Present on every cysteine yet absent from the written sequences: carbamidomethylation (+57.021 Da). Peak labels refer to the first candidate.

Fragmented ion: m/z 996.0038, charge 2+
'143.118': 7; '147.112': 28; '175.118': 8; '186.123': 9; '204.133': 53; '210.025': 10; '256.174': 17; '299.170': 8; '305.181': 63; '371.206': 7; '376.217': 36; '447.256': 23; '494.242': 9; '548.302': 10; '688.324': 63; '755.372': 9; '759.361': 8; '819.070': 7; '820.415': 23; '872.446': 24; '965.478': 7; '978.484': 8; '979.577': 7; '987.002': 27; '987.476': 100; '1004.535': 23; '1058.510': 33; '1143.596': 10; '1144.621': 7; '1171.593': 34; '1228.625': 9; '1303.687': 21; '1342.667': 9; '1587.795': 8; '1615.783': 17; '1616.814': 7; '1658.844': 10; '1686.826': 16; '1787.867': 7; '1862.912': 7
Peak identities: y1 147.112, y2-H2O 186.123, y2 204.133, b2 256.174, y3 305.181, b3 371.206, y4 376.217, y5 447.256, y6 548.302, b6 688.324, b7 759.361, y9 820.415, b8 872.446, p-H2O 2+ 987.002, b9 987.476, y11 1004.535, b10 1058.510, a11 1143.596, b11 1171.593, b12 1228.625, y14 1303.687, b13 1342.667, a16 1587.795, b16 1615.783, b17 1686.826, b18 1787.867
Candidates, best first: {"VRDTTDALDALGNTTAATGK": 0.99}
Modified residues: none | Monoisotopic mass: 1989.9967 Da | Share of listed intensity explained: 86% | Bonds covered: 16 of 19 | Observed mass: 1989.993 Da | Residues the ladder does not order: V1-R2, T4-D6

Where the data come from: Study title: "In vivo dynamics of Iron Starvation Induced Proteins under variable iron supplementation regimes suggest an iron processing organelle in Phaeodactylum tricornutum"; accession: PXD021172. The sample is from Phaeodactylum tricornutum. Enzyme: trypsin. What were the spectra measured on? Q Exactive Plus.